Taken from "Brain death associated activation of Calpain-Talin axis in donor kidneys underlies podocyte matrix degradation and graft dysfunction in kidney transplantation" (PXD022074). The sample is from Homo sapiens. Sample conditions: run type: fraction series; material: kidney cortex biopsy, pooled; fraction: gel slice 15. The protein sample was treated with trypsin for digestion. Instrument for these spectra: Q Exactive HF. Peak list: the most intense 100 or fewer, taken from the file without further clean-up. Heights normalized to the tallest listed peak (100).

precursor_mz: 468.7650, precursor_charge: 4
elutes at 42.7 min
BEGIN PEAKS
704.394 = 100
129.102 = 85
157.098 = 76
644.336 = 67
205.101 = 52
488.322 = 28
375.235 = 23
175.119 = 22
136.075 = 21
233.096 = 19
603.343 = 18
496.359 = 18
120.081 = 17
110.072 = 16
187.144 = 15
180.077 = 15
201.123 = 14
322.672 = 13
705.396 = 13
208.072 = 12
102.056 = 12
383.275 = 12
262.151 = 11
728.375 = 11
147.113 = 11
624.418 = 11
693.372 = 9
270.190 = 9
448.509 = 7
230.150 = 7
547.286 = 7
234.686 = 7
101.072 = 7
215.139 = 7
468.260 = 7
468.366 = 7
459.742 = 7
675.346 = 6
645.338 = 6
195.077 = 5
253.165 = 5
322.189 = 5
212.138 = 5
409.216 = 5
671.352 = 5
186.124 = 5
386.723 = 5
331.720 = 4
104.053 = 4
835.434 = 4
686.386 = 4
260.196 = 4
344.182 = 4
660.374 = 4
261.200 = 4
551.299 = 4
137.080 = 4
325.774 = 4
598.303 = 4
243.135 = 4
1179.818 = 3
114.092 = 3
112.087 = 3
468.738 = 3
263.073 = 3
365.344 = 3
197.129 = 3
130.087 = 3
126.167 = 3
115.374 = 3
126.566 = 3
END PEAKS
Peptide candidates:
- LRLLQM[+15.9949]DLTKPGDISR - 99%
Mods: oxidation on M6 | Chemical formula: C80H142N24O25S | Monoisotopic mass: 1871.0299 Da | Precursor error: +0.5 ppm | Protein match: 11-beta-hydroxysteroid dehydrogenase type 2 (HSD11B2, P80365) | Position in protein: 132-147 | Protein's organism: Homo sapiens
What each peak is: y1 +R at 175.119, y2 +S at 262.151, y3 +I at 375.235, y5 +GD at 547.286, y6 +P at 644.336, y6^2 at 322.672, y7^2 +K at 386.723, y10^2 +DLT at 551.299, b2 +LR at 270.190, b3 +L at 383.275, b4 +L at 496.359, b5 +Q at 624.418, b2-17 at 253.165, a4 at 468.366, Q immonium at 101.072, M immonium at 104.053, R-17 immonium at 112.087, y6+i at 645.338